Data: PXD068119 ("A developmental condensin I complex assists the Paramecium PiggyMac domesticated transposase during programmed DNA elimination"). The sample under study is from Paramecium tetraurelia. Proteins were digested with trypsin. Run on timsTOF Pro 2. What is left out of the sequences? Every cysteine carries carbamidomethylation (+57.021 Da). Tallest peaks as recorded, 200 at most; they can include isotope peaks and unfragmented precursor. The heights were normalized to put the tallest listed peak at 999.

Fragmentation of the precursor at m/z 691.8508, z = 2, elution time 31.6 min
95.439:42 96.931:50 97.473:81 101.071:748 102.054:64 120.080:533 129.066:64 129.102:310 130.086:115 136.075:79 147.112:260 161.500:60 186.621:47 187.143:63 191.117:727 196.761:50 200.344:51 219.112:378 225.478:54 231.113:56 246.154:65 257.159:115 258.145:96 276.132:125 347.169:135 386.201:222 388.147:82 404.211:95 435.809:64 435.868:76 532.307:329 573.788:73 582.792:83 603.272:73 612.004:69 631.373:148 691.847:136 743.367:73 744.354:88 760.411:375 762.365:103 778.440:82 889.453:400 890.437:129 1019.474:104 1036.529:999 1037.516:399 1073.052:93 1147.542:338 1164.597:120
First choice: AFQFEEVKEQK
How sure: confident
Mods: none
Calculated mass: 1381.6878 Da
Share of listed intensity explained: 76%
Protein: SH2 domain-containing protein (GSPATT00016879001, A0DHH5)
Protein's organism: Paramecium tetraurelia
Fragment ions: 1036.529 -> y8, 101.071 -> immonium Q, 191.117 -> a2, 120.080 -> immonium F, 889.453 -> y7, 219.112 -> b2, 760.411 -> y6, 1147.542 -> y9-NH3, 532.307 -> y4, 129.102 -> y1-H2O, 147.112 -> y1, 386.201 -> y3-H2O, 631.373 -> y5, 691.847 -> p++, 347.169 -> b3, 276.132 -> internal FQ, 1164.597 -> y9, 257.159 -> y2-H2O, 130.086 -> y1-NH3, 258.145 -> y2-NH3, 404.211 -> y3, 582.792 -> y9++, 573.788 -> y9-H2O++, 102.054 -> immonium E